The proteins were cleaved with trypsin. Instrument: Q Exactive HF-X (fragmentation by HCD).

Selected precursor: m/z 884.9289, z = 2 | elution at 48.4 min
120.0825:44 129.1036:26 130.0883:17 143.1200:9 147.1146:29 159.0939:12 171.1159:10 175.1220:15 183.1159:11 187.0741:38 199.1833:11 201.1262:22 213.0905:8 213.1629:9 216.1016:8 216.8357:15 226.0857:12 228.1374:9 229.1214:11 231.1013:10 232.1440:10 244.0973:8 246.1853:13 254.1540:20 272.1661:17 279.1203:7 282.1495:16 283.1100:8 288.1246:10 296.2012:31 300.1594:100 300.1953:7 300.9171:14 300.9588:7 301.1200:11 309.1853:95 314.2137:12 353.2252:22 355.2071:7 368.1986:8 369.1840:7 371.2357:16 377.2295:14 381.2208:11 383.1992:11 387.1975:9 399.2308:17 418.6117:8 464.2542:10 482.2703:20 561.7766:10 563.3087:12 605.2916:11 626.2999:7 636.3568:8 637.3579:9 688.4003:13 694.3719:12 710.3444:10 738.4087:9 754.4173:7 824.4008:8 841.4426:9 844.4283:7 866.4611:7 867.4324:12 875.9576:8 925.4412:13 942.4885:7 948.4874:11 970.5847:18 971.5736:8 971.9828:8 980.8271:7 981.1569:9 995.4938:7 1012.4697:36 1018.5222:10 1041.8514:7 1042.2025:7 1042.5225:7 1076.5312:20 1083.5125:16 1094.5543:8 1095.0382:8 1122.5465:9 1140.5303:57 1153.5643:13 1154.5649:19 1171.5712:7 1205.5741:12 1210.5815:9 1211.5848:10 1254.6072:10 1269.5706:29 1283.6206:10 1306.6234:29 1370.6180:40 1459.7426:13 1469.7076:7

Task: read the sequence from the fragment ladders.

Since the precursor at m/z 884.9289 has charge 2+, its neutral mass is 1767.843 Da.

y fragments, read from the C-terminus, starting with one water and one proton (19.018):
y1 147.1146: +128.0968 = K
y2 246.1853: +99.0707 = V
y3 377.2295: +131.0442 = M
y4 563.3087: +186.0792 = W
y5 710.3444: +147.0357 = M(+15.99)
y6 824.4008: +114.0564 = N
y7 925.4412: +101.0404 = T
y8 1012.4697: +87.0285 = S
y9 1083.5125: +71.0428 = A
y10 1140.5303: +57.0178 = G
y11 1269.5706: +129.0403 = E
y12 1370.6180: +101.0474 = T
From the last y ion to the whole peptide (MH+): 398.23 = a gap, left open

Reading the b ions from the N-terminus, with a proton (1.007) as the start:
b 187.0741: +186.0668 = tentatively W, or A + D, or E + G, order unknown
b 300.1594: +113.0853 = L/I
b 399.2308: +99.0714 = V

Sequence with mass gaps: <gap 186.0668>LVTEGASTNM[Oxidation]WMVK. L is written for L/I.

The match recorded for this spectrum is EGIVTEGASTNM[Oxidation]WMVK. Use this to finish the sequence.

The gap of 186.0668 is EG, calculated 186.064.
Its calculated mass is 1767.817 Da, and the precursor gives 1767.843.

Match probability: 99%
Annotated peaks: y1-H2O at 129.1036 | y1-NH3 at 130.0883 | y1 at 147.1146 | imm W at 159.0939 | b2 at 187.0741 | int. GAS at 216.1016 | y2 at 246.1853 | a3 at 272.1661 | b3-H2O at 282.1495 | int. TEG at 288.1246 | int. IVT-H2O at 296.2012 | b3 at 300.1594 | int. IVT at 314.2137 | a4 at 371.2357 | y3 at 377.2295 | b4-H2O at 381.2208 | b4 at 399.2308 | b5-H2O at 482.2703 | y4 at 563.3087 | y5 at 710.3444 | y6 at 824.4008 | y7 at 925.4412 | y8 at 1012.4697 | y10-CH4SO at 1076.5312 | y9 at 1083.5125 | y10 at 1140.5303 | y11-CH4SO at 1205.5741 | y11 at 1269.5706 | y12-CH4SO at 1306.6234 | y12 at 1370.6180 | y13 at 1469.7076